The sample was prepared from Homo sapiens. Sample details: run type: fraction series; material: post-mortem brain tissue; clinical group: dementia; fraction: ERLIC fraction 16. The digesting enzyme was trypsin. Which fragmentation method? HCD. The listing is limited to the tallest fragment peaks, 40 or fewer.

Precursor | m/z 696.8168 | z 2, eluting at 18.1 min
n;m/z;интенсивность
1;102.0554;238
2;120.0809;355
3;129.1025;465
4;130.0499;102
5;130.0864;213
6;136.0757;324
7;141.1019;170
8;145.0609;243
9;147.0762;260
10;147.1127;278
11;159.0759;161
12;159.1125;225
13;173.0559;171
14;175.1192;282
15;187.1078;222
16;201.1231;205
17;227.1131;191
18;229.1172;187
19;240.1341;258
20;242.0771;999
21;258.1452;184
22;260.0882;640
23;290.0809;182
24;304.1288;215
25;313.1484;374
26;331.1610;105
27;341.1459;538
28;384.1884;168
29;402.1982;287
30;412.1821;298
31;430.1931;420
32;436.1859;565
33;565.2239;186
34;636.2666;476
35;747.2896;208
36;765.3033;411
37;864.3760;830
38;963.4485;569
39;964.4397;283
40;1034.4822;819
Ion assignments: immonium E at 102.0554, y(1)-H2O at 129.1025, y(1)-NH3 at 130.0864, a(2) at 145.0609, y(1) at 147.1127, int SV-CO at 159.1125, b(2) at 173.0559, int SV at 187.1078, int VE-CO at 201.1231, int VE at 229.1172, b(3)-H2O at 242.0771, y(2)-H2O at 258.1452, b(3) at 260.0882, int EC[Carbamidomethyl] at 290.0809, b(4)-H2O at 341.1459, a(5) at 402.1982, b(5)-H2O at 412.1821, b(5) at 430.1931, y(3) at 436.1859, y(4) at 565.2239, y(5) at 636.2666, y(6)-H2O at 747.2896, y(6) at 765.3033, y(7) at 864.3760, y(8) at 963.4485, y(9) at 1034.4822
Best hit: N[Deamidated]GSVAVVEAEC[Carbamidomethyl]EK
Reliability: 99%
Next best: none in contention
Mods: deamidation on N1 and carbamidomethylation on C11
Formula: C56H93N15O24S
Theoretical neutral mass: 1391.6239 Da
Error: -3.5 ppm
Explained intensity: 76%
Protein: Sodium-dependent neutral amino acid transporter SLC6A17 (SLC6A17, Q9H1V8)
Location: 186-198
Species: Homo sapiens